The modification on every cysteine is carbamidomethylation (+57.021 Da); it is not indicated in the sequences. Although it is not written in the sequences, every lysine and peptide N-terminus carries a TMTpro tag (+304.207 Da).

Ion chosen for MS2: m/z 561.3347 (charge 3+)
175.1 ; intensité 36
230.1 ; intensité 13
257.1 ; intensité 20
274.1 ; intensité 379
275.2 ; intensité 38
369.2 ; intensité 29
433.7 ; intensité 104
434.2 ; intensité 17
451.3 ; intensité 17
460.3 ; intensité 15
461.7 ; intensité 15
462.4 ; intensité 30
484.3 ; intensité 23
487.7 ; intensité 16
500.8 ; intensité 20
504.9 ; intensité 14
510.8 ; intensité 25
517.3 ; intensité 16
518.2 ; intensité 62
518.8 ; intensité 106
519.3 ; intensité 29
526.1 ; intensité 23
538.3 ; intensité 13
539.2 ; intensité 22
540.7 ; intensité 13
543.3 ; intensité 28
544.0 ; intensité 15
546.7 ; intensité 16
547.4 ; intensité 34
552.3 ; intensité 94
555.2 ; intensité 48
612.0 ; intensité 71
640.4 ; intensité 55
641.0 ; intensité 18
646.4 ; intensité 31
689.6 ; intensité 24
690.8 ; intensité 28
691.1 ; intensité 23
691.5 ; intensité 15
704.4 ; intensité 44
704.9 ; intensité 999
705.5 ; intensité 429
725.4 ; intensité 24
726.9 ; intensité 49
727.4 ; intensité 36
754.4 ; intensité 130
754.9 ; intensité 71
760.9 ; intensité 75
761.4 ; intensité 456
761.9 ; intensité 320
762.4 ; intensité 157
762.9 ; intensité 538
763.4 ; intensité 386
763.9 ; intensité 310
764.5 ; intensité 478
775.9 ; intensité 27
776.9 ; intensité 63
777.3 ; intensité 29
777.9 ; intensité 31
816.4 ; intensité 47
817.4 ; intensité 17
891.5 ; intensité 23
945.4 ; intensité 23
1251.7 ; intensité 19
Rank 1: KEGIWGEVR
Conf.: firm, 99%
Other candidates: n/a
Modified residues: only the fixed ones; Calculated monoisotopic mass: 1680.9808 Da; Error: +0.9 ppm; Explained intensity: 33%; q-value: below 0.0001
Fragment annotation:
175.1 ; intensité 36 "y1"
230.1 ; intensité 13 "unassigned"
257.1 ; intensité 20 "y2-NH3"
274.1 ; intensité 379 "y2"
275.2 ; intensité 38 "unassigned"
369.2 ; intensité 29 "b1++"
433.7 ; intensité 104 "b2++"
434.2 ; intensité 17 "unassigned"
451.3 ; intensité 17 "unassigned"
460.3 ; intensité 15 "y4"
461.7 ; intensité 15 "unassigned"
462.4 ; intensité 30 "b3++"
484.3 ; intensité 23 "unassigned"
487.7 ; intensité 16 "unassigned"
500.8 ; intensité 20 "unassigned"
504.9 ; intensité 14 "unassigned"
510.8 ; intensité 25 "unassigned"
517.3 ; intensité 16 "unassigned"
518.2 ; intensité 62 "unassigned"
518.8 ; intensité 106 "b4++"
519.3 ; intensité 29 "unassigned"
526.1 ; intensité 23 "unassigned"
538.3 ; intensité 13 "unassigned"
539.2 ; intensité 22 "unassigned"
540.7 ; intensité 13 "unassigned"
543.3 ; intensité 28 "unassigned"
544.0 ; intensité 15 "unassigned"
546.7 ; intensité 16 "unassigned"
547.4 ; intensité 34 "unassigned"
552.3 ; intensité 94 "unassigned"
555.2 ; intensité 48 "unassigned"
612.0 ; intensité 71 "b5++"
640.4 ; intensité 55 "b6++"
641.0 ; intensité 18 "unassigned"
646.4 ; intensité 31 "y5"
689.6 ; intensité 24 "unassigned"
690.8 ; intensité 28 "unassigned"
691.1 ; intensité 23 "unassigned"
691.5 ; intensité 15 "unassigned"
704.4 ; intensité 44 "unassigned"
704.9 ; intensité 999 "b7++"
705.5 ; intensité 429 "unassigned"
725.4 ; intensité 24 "unassigned"
726.9 ; intensité 49 "unassigned"
727.4 ; intensité 36 "unassigned"
754.4 ; intensité 130 "b8++"
754.9 ; intensité 71 "unassigned"
760.9 ; intensité 75 "unassigned"
761.4 ; intensité 456 "unassigned"
761.9 ; intensité 320 "unassigned"
762.4 ; intensité 157 "unassigned"
762.9 ; intensité 538 "unassigned"
763.4 ; intensité 386 "unassigned"
763.9 ; intensité 310 "unassigned"
764.5 ; intensité 478 "unassigned"
775.9 ; intensité 27 "unassigned"
776.9 ; intensité 63 "unassigned"
777.3 ; intensité 29 "unassigned"
777.9 ; intensité 31 "unassigned"
816.4 ; intensité 47 "y7"
817.4 ; intensité 17 "y7 isotope"
891.5 ; intensité 23 "unassigned"
945.4 ; intensité 23 "y8"
1251.7 ; intensité 19 "unassigned"

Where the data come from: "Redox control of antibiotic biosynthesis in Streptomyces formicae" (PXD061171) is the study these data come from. Sample origin: Streptomyces formicae. Peptides were produced with trypsin as the protease. Recorded with CID fragmentation (instrument: Orbitrap Eclipse). Fragment tolerance: 0.5 m/z.